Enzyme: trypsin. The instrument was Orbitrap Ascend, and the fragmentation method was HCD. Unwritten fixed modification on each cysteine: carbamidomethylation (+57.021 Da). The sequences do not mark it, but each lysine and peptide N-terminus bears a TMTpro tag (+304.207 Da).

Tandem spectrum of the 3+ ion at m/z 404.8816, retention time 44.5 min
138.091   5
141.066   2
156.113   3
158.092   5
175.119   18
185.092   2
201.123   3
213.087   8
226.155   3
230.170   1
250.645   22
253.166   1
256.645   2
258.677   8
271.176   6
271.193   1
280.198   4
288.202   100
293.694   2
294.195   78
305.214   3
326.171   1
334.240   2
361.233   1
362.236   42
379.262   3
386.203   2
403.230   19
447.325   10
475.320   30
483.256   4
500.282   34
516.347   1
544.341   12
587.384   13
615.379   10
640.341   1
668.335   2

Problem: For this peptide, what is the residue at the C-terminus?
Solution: Arginine [R].

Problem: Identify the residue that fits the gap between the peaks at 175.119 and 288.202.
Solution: The gap amounts to 113.083; the matching residue is leucine or isoleucine (L/I) at residue mass 113.084.

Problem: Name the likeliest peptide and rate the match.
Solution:
1) GLS[+79.9663]APDLR (0.99)

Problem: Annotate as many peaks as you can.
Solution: y1 (175.119), y2 (288.202), y3 (403.230), y4 (500.282), y4++ (250.645), b1 (362.236), b2 (475.320), y1-NH3 (158.092), y2-NH3 (271.176), y3-NH3 (386.203), y4-NH3 (483.256), y6-H3PO4 (640.341), b3-H3PO4 (544.341), b4-H3PO4 (615.379), a1 (334.240), a2 (447.325), internal-PD-CO (185.092), internal-PD (213.087), internal-PDL (326.171), tag ion (305.214)

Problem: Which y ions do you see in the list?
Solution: y1, y2, y3 and y4.